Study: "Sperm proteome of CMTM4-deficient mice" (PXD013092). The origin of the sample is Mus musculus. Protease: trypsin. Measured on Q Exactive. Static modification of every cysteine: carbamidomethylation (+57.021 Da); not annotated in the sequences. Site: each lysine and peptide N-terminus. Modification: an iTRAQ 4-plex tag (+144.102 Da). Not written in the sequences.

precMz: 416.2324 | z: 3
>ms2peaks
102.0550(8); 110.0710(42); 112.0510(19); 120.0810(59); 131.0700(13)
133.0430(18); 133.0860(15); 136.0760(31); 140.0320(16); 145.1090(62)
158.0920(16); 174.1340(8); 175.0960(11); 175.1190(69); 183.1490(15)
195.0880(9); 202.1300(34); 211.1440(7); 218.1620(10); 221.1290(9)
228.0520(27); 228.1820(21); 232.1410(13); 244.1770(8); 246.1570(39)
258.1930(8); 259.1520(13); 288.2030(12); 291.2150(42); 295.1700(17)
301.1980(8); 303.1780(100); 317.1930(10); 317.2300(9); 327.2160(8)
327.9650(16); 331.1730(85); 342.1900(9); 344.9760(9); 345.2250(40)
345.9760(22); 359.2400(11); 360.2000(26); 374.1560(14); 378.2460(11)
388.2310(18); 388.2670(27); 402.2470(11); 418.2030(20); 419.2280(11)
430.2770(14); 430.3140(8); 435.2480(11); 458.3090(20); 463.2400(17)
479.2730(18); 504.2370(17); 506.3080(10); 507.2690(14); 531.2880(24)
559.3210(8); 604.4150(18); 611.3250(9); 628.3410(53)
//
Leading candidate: CAAGLAELAAR
Posterior probability: 75%
Ions assigned:
| m/z | ion |
|---|---|
| 102.06 | immonium E |
| 133.04 | immonium C(cam) |
| 145.11 | intact tag |
| 158.09 | y1-NH3 |
| 175.12 | y1 |
| 246.16 | y2 |
| 317.19 | y3 |
| 430.28 | y4 |
| 504.24 | b4 |
| 559.32 | y5 |